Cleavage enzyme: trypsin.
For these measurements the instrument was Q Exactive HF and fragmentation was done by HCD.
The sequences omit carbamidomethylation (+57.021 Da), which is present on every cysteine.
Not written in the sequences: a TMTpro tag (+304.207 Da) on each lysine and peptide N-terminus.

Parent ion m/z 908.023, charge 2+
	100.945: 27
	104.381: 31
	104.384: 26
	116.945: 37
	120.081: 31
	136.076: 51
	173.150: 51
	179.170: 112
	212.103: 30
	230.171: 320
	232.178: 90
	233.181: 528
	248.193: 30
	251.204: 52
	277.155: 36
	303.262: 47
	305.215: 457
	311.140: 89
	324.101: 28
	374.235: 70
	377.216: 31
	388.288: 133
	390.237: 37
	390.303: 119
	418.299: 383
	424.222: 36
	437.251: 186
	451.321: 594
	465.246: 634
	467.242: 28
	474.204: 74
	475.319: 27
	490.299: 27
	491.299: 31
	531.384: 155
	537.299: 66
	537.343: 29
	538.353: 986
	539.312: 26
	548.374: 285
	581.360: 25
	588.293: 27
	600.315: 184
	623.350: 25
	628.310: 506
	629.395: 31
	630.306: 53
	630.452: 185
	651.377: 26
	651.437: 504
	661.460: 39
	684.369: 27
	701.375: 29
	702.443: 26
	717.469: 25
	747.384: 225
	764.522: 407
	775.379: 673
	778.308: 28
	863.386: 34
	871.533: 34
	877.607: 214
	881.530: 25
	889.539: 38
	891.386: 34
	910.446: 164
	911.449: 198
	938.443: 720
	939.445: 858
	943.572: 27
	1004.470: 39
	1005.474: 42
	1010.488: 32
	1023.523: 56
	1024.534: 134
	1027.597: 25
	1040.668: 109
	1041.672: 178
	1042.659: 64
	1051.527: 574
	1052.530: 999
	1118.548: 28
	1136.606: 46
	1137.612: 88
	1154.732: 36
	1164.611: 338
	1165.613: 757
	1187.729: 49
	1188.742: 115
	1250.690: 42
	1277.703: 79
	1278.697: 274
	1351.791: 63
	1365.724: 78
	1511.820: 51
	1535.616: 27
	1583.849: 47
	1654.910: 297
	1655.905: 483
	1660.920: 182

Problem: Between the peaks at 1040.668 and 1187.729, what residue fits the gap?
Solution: The match is phenylalanine (F): gap 147.061, residue mass 147.068.

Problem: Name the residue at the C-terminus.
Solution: Lysine (K)

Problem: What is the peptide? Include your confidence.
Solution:
1. CYFYLLISK (prob. 99%)

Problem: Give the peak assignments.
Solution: 538.353 y2 | 939.445 b4+i | 938.443 b4 | 775.379 b3 | 465.246 b1 | 451.321 y1 | 1051.527 b5 | 628.310 b2 | 651.437 y3 | 305.215 cleaved tag | 764.522 y4 | 1164.611 b6 | 747.384 a3 | 877.607 y5 | 437.251 a1 | 600.315 a2 | 910.446 a4 | 1040.668 y6 | 311.140 int. YF | 1277.703 b7 | 474.204 int. YFY | 136.076 Imm-Y | 1187.729 y7 | 390.237 int. YLL | 424.222 int. FYL | 277.155 int. YL | 120.081 Imm-F

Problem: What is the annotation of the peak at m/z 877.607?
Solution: Peak at m/z 877.607, assigned y5: the last 5 residues (LLISK), charge 1+.